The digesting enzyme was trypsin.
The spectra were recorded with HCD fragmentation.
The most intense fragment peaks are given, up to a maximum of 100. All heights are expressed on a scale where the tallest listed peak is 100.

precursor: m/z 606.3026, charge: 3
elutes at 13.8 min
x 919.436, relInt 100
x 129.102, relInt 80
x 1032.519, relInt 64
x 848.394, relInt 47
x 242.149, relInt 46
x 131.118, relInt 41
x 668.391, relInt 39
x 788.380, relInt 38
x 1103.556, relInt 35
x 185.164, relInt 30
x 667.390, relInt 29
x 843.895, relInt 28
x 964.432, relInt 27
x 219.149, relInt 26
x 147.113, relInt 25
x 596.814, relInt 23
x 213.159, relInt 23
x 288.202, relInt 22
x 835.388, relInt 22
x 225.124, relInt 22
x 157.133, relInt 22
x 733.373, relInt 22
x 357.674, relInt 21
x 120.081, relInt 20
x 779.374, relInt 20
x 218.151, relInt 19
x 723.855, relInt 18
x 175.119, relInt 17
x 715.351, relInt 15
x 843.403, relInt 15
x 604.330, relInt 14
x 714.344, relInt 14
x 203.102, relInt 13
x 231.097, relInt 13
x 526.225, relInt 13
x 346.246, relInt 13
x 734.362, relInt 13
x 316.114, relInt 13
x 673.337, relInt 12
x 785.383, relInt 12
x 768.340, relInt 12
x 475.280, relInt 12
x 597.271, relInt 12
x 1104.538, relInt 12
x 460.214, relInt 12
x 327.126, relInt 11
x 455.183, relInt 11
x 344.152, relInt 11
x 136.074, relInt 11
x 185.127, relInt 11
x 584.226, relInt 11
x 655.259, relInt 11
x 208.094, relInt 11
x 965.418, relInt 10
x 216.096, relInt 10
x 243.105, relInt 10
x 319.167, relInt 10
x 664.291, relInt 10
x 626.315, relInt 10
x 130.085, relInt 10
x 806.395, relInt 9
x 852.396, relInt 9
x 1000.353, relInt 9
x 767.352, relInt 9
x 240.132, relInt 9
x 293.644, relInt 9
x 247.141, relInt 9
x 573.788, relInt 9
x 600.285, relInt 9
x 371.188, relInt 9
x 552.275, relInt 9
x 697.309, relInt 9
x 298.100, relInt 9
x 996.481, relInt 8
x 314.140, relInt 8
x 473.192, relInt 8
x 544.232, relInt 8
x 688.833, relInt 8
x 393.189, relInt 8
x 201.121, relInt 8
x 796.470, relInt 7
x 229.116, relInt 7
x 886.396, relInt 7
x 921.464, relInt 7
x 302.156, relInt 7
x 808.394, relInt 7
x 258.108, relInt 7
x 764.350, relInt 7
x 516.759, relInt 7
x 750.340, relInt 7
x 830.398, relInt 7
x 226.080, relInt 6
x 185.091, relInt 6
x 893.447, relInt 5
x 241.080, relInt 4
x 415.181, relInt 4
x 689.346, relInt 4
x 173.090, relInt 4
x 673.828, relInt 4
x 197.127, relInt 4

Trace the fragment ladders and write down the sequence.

With m/z 606.3026 and charge 3+, the precursor has a neutral mass of 1815.886 Da.

Start at 19.018 (water plus a proton) and follow the y series from the C-terminus:
y1 147.113: +128.095 = K
y2 218.151: +71.038 = A
y3 346.246: +128.095 = K
y4 475.280: +129.034 = E
y5 604.330: +129.050 = E
y6 733.373: +129.043 = E
y7 848.394: +115.021 = D
y8 919.436: +71.042 = A
y9 1032.519: +113.083 = L/I
y10 1103.556: +71.037 = A
Last y ion to whole peptide (MH+): 713.34 = a gap (residues unknown)

Stepping through the b ions from the N-terminus, beginning from a proton (1.007):
b2 242.149: +241.142 = perhaps L/I + Q (order unknown)
b3 371.188: +129.039 = E
b? 714.344: +343.156 = a gap (residues unknown)
b? 785.383: +71.039 = A

The steps fix <gap 241.142>E<gap 343.156>ALADEEEKAK, where a mass stands for residues that they leave open. L = Leu or Ile.

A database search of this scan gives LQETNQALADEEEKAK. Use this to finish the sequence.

241.142: LQ, 241.143 by calculation
343.156: TNQ, 343.149 by calculation
The whole peptide comes to 1815.885 Da, against 1815.886 measured.

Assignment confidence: secure
Peak annotations:
- 919.436: y8
- 129.102: y1-H2O
- 1032.519: y9
- 848.394: y7
- 242.149: b2
- 788.380: y14++
- 1103.556: y10
- 843.895: y15-NH3++
- 147.113: y1
- 225.124: b2-NH3
- 157.133: internal AL-CO
- 733.373: y6
- 779.374: y14-H2O++
- 218.151: y2
- 723.855: y13++
- 715.351: y6-H2O
- 843.403: y15-H2O++
- 604.330: y5
- 714.344: b6
- 203.102: internal ET-CO
- 231.097: internal ET
- 346.246: y3
- 316.114: internal ADE
- 673.337: y12++
- 785.383: b7
- 768.340: b7-NH3
- 475.280: y4
- 460.214: y8++
- 185.127: internal AL
- 216.096: internal TN
- 130.085: y1-NH3
- 852.396: y15++
- 371.188: b3
- 552.275: y10++
- 697.309: b6-NH3
- 298.100: internal ADE-H2O
- 201.121: y2-NH3
- 258.108: internal QE
- 516.759: y9++
- 830.398: y7-H2O